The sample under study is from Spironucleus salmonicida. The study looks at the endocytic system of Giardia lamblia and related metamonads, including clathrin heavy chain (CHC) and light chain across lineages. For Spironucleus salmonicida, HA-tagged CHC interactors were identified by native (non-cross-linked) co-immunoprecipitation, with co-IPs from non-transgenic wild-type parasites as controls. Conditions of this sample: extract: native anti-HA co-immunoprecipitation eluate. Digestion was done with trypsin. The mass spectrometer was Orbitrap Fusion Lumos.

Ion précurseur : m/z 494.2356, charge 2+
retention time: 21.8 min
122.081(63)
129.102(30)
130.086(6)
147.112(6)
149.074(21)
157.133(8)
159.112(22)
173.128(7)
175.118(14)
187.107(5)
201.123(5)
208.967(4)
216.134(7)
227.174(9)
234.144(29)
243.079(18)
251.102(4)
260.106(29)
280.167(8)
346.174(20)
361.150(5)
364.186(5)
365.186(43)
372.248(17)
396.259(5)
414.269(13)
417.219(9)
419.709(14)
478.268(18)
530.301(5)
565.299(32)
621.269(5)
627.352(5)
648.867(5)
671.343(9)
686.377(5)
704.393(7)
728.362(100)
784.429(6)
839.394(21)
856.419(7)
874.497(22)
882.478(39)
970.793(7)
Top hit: MQYSIMSK [secure]
Modifications: none
Chemical formula: C42H70N10O13S2
Matched intensity: 56%
Backbone bonds with an ion: 7 of 7
Protein: glutamate--tRNA ligase (SS50377_11077, V6LYG6)
Measured neutral mass: 986.457 Da
Residues the ladder does not order: none
Marked peaks: y1 147.112, y2 234.144, y3 365.186, y4 478.268, y5 565.299, y6 728.362, y7 856.419, b2 260.106, y1-H2O 129.102, y1-NH3 130.086, y2-H2O 216.134, y7-NH3 839.394, y7-H2O²⁺ 419.709, b2-NH3 243.079, internal SI-CO 173.128, internal SI 201.123, internal YS 251.102, internal YSI-H2O 346.174, internal YSI 364.186